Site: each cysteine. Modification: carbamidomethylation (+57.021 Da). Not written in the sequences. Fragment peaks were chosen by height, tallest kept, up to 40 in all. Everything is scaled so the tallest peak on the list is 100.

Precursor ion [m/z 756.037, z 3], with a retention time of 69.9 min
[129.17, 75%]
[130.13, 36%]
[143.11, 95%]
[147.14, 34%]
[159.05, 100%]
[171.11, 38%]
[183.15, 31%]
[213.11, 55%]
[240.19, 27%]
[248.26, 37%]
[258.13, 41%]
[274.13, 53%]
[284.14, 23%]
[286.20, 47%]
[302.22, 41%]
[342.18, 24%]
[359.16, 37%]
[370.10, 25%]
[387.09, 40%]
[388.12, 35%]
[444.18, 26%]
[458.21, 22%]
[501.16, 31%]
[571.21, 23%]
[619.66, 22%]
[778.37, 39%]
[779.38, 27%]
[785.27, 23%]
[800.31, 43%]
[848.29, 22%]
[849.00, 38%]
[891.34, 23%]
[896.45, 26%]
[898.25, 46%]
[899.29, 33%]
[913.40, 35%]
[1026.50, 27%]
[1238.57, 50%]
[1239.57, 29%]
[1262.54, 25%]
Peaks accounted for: {"129.17": "y1-H2O", "143.11": "a2", "147.14": "y1", "159.05": "immonium W", "171.11": "b2", "248.26": "y2", "258.13": "a3", "286.20": "b3", "444.18": "a4", "571.21": "b5 or y9^2+", "619.66": "y10^2+", "778.37": "y6", "848.29": "y14^2+", "891.34": "y7", "898.25": "y15^2+", "1238.57": "y10", "1239.57": "y10 iso1", "1262.54": "b11"}
Suggested sequence: GLDWVKEEAPDILCLQETK + a sodium ion in place of a proton (+21.982 Da) (site open) (highly likely)
Source protein: DNA repair nuclease/redox regulator APEX1 (APEX1, P27695) | Protein positions: 80-98

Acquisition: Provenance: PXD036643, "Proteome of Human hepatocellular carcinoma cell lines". Derived from Homo sapiens. Experimental condition: run type: fraction series; strain: HCCLM3; material: cultured cells; health: hepatocellular carcinoma; medium: DMEM with 10% fetal bovine serum; extract: whole-cell lysate tryptic peptides, high-pH reversed-phase fractionated; fraction: 4. Protease used: trypsin. Run on Q Exactive HF, fragmented with HCD. Fragments were measured at unit resolution, so match them within 0.5 m/z.